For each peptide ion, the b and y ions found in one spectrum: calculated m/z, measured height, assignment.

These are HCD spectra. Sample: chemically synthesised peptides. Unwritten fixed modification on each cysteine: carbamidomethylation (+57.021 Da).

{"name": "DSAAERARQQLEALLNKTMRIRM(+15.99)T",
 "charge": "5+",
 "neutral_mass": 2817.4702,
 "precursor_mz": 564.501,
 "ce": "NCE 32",
 "Mz": [120.0655, 203.0663, 274.1034, 351.5283, 371.8514, 389.5426, 409.5461, 412.2175, 427.2373, 429.2148, 452.5602, 462.7413, 464.9320, 476.2393, 488.6110, 493.2441, 526.7888, 536.2861, 557.2734, 583.8102, 613.8154, 632.3413, 640.3523, 678.3367, 696.8943, 713.8553, 732.4129, 770.3973, 796.9342, 826.9394, 883.9608],
 "intensity": [2, 15, 1, 1, 5, 7, 2, 2, 11, 1, 6, 16, 8, 2, 8, 1, 21, 5, 35, 100, 21, 5, 68, 58, 15, 90, 19, 60, 6, 8, 3],
 "annotation": ["y1", "b2", "b3", "y8^3+", "b10^3+", "y9^3+", "b11^3+", "y6^2+", "y10^3+", "b8^2+", "b12^3+", "y7^2+", "y11^3+", "b13^3+", "y12^3+", "b9^2+", "y8^2+", "y4", "b10^2+", "y9^2+", "b11^2+", "b17^3+", "y10^2+", "b12^2+", "y11^2+", "b13^2+", "y12^2+", "b14^2+", "y13^2+", "b15^2+", "b16^2+"]}

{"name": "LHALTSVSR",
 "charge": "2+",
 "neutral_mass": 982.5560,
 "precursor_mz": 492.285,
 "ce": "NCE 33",
 "Mz": [175.1190, 251.1503, 262.1510, 312.1792, 322.1874, 361.2194, 405.2294, 435.2714, 435.7432, 448.2514, 536.3191, 549.2991, 662.3832, 733.4203, 870.4792],
 "intensity": [8, 51, 2, 1, 19, 1, 1, 1, 43, 5, 1, 16, 36, 100, 3],
 "annotation": ["y1", "b2", "y2", "b6^2+", "b3", "y3", "b8^2+", "b4", "y8^2+", "y4", "b5", "y5", "y6", "y7", "y8"]}

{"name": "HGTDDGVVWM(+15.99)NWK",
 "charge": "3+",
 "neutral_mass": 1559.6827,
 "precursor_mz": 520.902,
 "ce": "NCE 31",
 "Mz": [147.1128, 195.0876, 263.5982, 296.1353, 333.1921, 341.6432, 390.6785, 391.1774, 411.1623, 440.2127, 447.2350, 526.1892, 583.2107, 594.2704, 682.2791, 780.3497, 781.3475, 879.4182, 967.4268],
 "intensity": [6, 7, 3, 2, 8, 1, 13, 3, 7, 11, 18, 11, 100, 33, 95, 76, 41, 34, 1],
 "annotation": ["y1", "b2", "b5^2+", "b3", "y2", "b7^2+", "y5^2+", "b8^2+", "b4", "y6^2+", "y3", "b5", "b6", "y4", "b7", "y5", "b8", "y6", "b9"]}

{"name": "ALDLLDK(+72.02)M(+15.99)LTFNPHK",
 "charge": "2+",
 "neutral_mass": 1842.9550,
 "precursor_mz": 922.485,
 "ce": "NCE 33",
 "Mz": [147.1128, 185.1284, 284.1717, 300.1554, 381.2245, 413.2395, 495.2674, 526.3235, 602.3132, 641.3505, 642.3358, 659.8267, 716.3687, 743.3835, 830.4242, 841.4666, 856.4676, 988.5020, 1003.5030, 1203.6190, 1318.6460, 1349.7021, 1431.7301, 1544.8141, 1659.8411],
 "intensity": [7, 22, 19, 100, 51, 31, 13, 3, 2, 3, 16, 2, 3, 25, 2, 2, 22, 4, 11, 12, 23, 2, 11, 2, 2],
 "annotation": ["y1", "b2", "y2", "b3", "y3", "b4", "y4", "b5", "y9^2+", "b6", "y5", "y10^2+", "y11^2+", "y6", "y13^2+", "b7", "y7", "b8", "y8", "y9", "y10", "b11", "y11", "y12", "y13"]}

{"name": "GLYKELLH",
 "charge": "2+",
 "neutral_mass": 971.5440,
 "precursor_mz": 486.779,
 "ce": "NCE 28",
 "Mz": [156.0768, 171.1128, 269.1608, 296.1605, 320.1949, 334.1761, 382.2449, 401.7265, 458.2686, 462.2711, 511.2875, 591.3137, 639.3824, 704.3978, 802.4457, 817.4818],
 "intensity": [100, 14, 14, 1, 7, 5, 8, 60, 11, 4, 31, 9, 42, 23, 46, 30],
 "annotation": ["y1", "b2", "y2", "b5^2+", "y5^2+", "b3", "y3", "y6^2+", "y7^2+", "b4", "y4", "b5", "y5", "b6", "y6", "b7"]}

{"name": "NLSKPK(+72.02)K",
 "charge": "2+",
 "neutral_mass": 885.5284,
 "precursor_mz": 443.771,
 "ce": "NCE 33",
 "Mz": [147.1128, 228.1343, 315.1663, 330.2080, 347.2289, 386.7500, 444.2816, 659.4086, 772.4927],
 "intensity": [17, 85, 2, 1, 12, 1, 1, 100, 4],
 "annotation": ["y1", "b2", "b3", "y5^2+", "y2", "y6^2+", "y3", "y5", "y6"]}

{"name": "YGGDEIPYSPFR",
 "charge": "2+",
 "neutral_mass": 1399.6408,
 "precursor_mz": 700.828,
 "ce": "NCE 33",
 "Mz": [175.1190, 221.0921, 278.1135, 322.1874, 383.6978, 393.1405, 522.1830, 635.2672, 766.3882, 879.4723, 982.4153],
 "intensity": [100, 25, 13, 6, 6, 37, 11, 6, 79, 7, 7],
 "annotation": ["y1", "b2", "b3", "y2", "y6^2+", "b4", "b5", "b6", "y6", "y7", "b9"]}